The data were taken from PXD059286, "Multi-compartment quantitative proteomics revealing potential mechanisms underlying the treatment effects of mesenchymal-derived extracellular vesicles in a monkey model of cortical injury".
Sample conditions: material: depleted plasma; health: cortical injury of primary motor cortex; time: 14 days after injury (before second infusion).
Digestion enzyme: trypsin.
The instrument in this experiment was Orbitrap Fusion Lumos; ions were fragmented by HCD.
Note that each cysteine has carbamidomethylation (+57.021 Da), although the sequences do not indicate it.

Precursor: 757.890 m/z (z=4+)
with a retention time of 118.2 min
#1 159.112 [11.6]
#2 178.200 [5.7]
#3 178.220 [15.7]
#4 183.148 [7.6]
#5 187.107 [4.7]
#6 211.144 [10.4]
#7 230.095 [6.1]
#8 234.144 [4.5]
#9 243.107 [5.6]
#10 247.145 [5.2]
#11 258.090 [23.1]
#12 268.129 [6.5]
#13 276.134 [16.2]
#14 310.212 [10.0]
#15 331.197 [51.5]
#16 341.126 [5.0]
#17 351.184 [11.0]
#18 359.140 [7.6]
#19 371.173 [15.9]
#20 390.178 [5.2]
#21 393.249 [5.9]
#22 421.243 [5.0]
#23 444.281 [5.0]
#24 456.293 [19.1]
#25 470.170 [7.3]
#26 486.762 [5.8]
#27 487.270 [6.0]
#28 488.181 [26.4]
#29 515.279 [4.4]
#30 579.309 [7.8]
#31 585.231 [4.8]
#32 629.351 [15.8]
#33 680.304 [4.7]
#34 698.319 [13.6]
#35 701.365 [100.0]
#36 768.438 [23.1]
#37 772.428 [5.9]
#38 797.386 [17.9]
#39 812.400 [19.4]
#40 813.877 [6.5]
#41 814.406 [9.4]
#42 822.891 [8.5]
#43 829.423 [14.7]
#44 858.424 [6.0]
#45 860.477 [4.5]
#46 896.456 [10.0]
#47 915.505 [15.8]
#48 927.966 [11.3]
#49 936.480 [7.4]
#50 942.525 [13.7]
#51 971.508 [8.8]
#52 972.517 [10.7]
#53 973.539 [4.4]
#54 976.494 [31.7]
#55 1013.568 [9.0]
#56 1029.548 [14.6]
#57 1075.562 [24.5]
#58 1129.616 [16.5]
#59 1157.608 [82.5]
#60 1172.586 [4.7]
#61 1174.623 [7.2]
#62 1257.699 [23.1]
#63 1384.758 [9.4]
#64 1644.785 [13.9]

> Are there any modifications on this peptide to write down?
Nope.

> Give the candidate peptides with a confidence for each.
SVLRPSQFGGQPCTEPLVVFQPCIPSK [confident]

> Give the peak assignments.
a2 at 159.11, internal PL-28 at 183.15, b2 at 187.11, internal PL at 211.14, internal PC-28 at 230.10, y2 at 234.14, internal GGQ at 243.11, internal VF at 247.15, internal PC at 258.09, internal QF at 276.13, internal PLV at 310.21, y3 at 331.20, internal PCT-18 at 341.13, y6^2 at 351.18, internal PCT at 359.14, internal PCI at 371.17, internal QFGG at 390.18, y4 at 444.28, b4 at 456.29, b9^2 at 486.76, internal PCTE at 488.18, b10^2 at 515.28, b11^2 at 579.31, internal PCTEP at 585.23, internal PCTEPL at 698.32, y6 at 701.37, b7 at 768.44, y7-17 at 812.40, b15-18^2 at 813.88, b15^2 at 822.89, y7 at 829.42, b8 at 915.51, b17^2 at 927.97, y16^2 at 936.48, b9 at 972.52, y8 at 976.49, b10 at 1029.55, y9 at 1075.56, a11 at 1129.62, b11 at 1157.61, y10 at 1174.62, y12 at 1384.76, b15 at 1644.79

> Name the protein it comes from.
Complement component C6 (C6, F7HG52), residues 133 to 159; number of other genes with the same peptide: 1.

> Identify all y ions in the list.
y2, y3, y4, y6, y7, y8, y9, y10, y12 and y16.

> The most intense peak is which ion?
m/z 701.365 corresponds to y6, i.e. the last 6 residues (PCIPSK), charge 1+.

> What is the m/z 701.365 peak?
m/z: 701.365 | Ion: y6 | Description: the last 6 residues (PCIPSK), charge 1+